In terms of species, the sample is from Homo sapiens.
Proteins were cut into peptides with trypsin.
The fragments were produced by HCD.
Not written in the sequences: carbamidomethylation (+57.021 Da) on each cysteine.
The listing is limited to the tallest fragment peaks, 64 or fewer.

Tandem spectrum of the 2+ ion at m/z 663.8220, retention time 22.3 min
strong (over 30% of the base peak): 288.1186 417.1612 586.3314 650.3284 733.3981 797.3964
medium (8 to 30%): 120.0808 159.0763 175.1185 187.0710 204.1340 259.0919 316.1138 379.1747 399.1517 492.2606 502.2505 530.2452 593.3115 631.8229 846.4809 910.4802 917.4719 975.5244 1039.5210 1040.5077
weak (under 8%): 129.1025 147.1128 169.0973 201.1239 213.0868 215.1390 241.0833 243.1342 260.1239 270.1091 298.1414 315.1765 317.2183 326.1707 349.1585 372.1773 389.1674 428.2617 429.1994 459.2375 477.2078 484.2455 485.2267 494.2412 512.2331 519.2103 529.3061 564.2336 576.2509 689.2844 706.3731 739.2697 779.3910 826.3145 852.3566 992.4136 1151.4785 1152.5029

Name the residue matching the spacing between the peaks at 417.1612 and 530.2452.
Measured gap 113.0840 versus residue mass 113.0841: a match to leucine or isoleucine (L/I).

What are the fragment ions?
120.0808: F immonium
159.0763: b2
175.1185: y1
187.0710: int. GE
215.1390: int. TI
241.0833: int. EE-H2O
243.1342: int. EI
259.0919: int. EE
260.1239: a3
270.1091: b3-H2O
288.1186: b3
315.1765: y3-CH4SO
316.1138: int. GEE
372.1773: int. EEI
379.1747: y3
389.1674: a4
399.1517: b4-H2O
417.1612: b4
428.2617: y4-CH4SO
429.1994: int. GEEI
492.2606: y4
502.2505: a5
512.2331: b5-H2O
529.3061: y5-CH4SO
530.2452: b5
586.3314: y6-CH4SO
593.3115: y5
631.8229: parent-CH4SO(2+)
650.3284: y6
733.3981: y7-CH4SO
779.3910: y7-H2O
797.3964: y7
846.4809: y8-CH4SO
910.4802: y8
975.5244: y9-CH4SO
1039.5210: y9

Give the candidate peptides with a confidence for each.
TGEEIFGTIGM(+15.99)R
Confidence in the match: 99%

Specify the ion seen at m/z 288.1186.
Peak m/z 288.1186 -> b3: the first 3 residues (TGE), charge 1+.